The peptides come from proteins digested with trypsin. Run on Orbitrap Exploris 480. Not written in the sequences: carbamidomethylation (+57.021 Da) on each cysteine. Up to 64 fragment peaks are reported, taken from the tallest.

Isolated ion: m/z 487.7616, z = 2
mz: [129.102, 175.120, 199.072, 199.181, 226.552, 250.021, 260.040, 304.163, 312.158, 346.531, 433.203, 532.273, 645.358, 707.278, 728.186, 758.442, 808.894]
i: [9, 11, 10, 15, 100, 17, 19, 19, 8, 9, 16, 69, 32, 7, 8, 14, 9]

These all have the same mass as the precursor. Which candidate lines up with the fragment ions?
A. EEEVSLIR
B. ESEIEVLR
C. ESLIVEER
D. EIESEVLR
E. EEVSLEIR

It's C: ESLIVEER.

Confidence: almost certain, 99%
Peak identities: 175.120 y1, 199.072 b2-H2O, 304.163 y2, 312.158 b3-H2O, 433.203 y3, 532.273 y4, 645.358 y5, 758.442 y6